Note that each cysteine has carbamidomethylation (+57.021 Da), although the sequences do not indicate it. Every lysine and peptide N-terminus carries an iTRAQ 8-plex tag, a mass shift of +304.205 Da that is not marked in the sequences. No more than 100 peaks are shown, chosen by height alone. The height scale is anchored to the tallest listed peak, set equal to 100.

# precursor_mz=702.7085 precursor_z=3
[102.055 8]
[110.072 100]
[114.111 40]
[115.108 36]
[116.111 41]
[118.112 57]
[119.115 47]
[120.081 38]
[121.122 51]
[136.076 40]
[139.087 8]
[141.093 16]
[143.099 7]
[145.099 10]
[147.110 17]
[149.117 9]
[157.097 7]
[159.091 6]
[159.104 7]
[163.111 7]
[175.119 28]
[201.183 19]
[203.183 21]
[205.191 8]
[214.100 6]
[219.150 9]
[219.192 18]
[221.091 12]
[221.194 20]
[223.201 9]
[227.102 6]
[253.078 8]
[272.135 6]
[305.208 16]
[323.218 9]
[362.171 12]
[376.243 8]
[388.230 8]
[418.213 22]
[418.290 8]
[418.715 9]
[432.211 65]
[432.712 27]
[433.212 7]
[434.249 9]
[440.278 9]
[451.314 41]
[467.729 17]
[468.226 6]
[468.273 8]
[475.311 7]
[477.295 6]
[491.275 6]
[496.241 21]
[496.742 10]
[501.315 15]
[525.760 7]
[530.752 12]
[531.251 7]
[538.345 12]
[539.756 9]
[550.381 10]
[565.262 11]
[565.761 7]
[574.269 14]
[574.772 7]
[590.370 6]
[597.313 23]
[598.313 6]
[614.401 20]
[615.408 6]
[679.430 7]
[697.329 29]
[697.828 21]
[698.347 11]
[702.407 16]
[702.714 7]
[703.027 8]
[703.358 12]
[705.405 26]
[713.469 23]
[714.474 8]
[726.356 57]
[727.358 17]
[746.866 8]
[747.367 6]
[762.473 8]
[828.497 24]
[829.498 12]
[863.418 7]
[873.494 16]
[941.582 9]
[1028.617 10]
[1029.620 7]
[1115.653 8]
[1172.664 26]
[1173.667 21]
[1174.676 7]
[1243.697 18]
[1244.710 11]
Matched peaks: y1 at 175.12, y3 at 388.23, y4 at 501.32, y5 at 614.40, y6 at 713.47, y7 at 828.50, y8 at 941.58, y9 at 1028.62, y10 at 1115.65, y11 at 1172.66, y12 at 1243.70, b1 at 468.27, b2 at 597.31, b3 at 726.36, b4 at 863.42, b4(2+) at 432.21, b5(2+) at 467.73, b6(2+) at 496.24, b7(2+) at 539.76, b10(2+) at 697.33, b11(2+) at 746.87, y2-NH3 at 272.14, b7-H2O(2+) at 530.75, b8-H2O(2+) at 574.27, a1 at 440.28, imm. E at 102.06, imm. H at 110.07, imm. Y at 136.08, reporter ion at 114.11, reporter ion at 115.11, reporter ion at 116.11, reporter ion at 118.11, reporter ion at 119.12, reporter ion at 121.12, b4(2+)+i at 432.71, b4(2+)+2i at 433.21, b5(2+)+i at 468.23, b6(2+)+i at 496.74, b7-H2O(2+)+i at 531.25, b8-H2O(2+)+i at 574.77, b2+i at 598.31, y5+i at 615.41, b10(2+)+i at 697.83, y6+i at 714.47, b3+i at 727.36, b11(2+)+i at 747.37, y7+i at 829.50, y9+i at 1029.62, y11+i at 1173.67, y11+2i at 1174.68, y12+i at 1244.71
First choice: YEEHAGSSLDVILVNR (firm)
Modifications: only the fixed ones
Molecular formula: C85[13C]7H148N25[15N]O30
Matched intensity: 65%
Protein: Glycoside hydrolase family 2 catalytic domain-containing protein (C7M84_005359, A0A3R7QEC1)
Protein positions: 93-108
Species: Penaeus vannamei
Neutral mass: 2105.104 Da

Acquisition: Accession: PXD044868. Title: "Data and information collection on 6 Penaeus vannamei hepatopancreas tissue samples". Biological source: Penaeus vannamei. Recorded for this sample: material: hepatopancreas; treatment: white spot syndrome virus infection; time: 12 h post infection. Proteolytic enzyme: trypsin. Mass spectrometer: Q Exactive HF.